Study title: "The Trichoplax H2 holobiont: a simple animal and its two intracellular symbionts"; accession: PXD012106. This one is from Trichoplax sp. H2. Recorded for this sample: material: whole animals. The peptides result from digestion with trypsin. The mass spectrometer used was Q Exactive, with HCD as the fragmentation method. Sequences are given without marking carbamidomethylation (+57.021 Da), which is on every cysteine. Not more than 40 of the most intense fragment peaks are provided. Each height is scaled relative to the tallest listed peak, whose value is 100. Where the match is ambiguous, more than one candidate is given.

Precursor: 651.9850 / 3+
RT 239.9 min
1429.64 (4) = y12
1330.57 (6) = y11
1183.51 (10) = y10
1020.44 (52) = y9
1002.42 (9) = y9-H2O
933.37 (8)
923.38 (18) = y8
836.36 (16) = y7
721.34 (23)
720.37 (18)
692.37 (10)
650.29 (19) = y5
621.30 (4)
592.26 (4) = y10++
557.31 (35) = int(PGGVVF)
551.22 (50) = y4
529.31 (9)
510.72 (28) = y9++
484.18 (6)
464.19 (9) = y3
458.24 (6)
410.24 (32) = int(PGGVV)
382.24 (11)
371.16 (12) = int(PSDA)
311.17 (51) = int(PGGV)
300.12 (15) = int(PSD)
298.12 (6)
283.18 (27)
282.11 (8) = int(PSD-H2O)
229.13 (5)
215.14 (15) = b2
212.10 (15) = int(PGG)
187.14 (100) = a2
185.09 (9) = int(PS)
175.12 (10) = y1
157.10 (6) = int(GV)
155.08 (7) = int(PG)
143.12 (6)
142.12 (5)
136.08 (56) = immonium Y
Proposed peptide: TIPGGVVFYPSDAVSCER (very strong, 99%)
Mods: only the fixed ones | Elemental formula: C86H132N22O28S | Monoisotopic mass: 1952.9302 Da | Mass error: +1.5 ppm | Protein: Transketolase (TRIADDRAFT_37809, B3S0U4) | Location: 442-459 | Measured neutral mass: 1952.933 Da | Residues whose order the peaks leave open: T1-I2, P3-V6, D12-A13, C16-E17